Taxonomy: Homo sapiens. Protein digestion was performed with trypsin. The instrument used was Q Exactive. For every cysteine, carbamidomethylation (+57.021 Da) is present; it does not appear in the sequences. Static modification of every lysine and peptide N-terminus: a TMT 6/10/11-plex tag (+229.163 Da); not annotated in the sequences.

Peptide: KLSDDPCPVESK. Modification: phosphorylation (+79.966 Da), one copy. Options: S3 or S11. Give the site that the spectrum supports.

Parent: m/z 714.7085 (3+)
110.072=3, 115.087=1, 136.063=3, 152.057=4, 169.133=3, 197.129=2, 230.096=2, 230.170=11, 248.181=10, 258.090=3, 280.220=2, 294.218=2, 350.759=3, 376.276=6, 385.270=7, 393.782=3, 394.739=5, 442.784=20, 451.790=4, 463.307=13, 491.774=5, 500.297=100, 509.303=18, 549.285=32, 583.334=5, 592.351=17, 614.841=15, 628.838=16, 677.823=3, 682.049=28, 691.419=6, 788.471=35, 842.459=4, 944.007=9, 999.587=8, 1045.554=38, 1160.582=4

S3 accounts for b5^2 at 549.285, y5 at 788.471 and y7 at 1045.554, which S11 cannot do. The peptide is KLS[+79.9663]DDPCPVESK, with the modification on S3.

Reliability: 99%
Fragment assignments:
376.276  y1
463.307  y2
592.351  y3
691.419  y4
788.471  y5
394.739  y5^2
1045.554  y7
1160.582  y8
294.218  b1^2
350.759  b2^2
491.774  b4^2
549.285  b5^2
677.823  b7^2
385.270  b3-98^2
442.784  b4-98^2
999.587  b5-98
500.297  b5-98^2
628.838  b7-98^2
682.049  parent-98^3
169.133  int PV-28
197.129  int PV
230.096  int PC-28
258.090  int PC
230.170  whole tag